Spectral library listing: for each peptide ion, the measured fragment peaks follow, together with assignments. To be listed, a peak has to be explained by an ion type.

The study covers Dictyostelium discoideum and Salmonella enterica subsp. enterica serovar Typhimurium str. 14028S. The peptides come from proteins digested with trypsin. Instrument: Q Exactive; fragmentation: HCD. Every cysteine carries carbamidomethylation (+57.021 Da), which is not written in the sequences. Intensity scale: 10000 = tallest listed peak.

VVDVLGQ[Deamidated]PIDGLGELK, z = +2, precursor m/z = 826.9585
BEGIN PEAKS
314.1698: 10000 b3
941.5254: 8647 y9
1127.5906: 6772 y11
171.1486: 3135 a2
1240.6675: 3022 y12
616.3671: 2996 y6
385.2450: 2869 a4
199.1433: 2634 b2
413.2374: 2563 b4
427.2535: 2125 internal-VDVL
446.2583: 1465 y4
731.3903: 1420 y7
187.1071: 1381 internal-VD-CO
215.1023: 1261 internal-VD
328.1842: 1235 internal-DVL
213.1586: 1062 internal-VL
129.1017: 983 y1-H2O
260.1955: 971 y2
147.1121: 785 y1
1070.5591: 765 y10
185.1638: 698 internal-VL-CO
300.1546: 618 internal-LGQ[Deamidated]
286.1380: 524 internal-IDG
326.1692: 521 internal-PID
171.1120: 466 internal-LG
END PEAKS
Probability: 0.99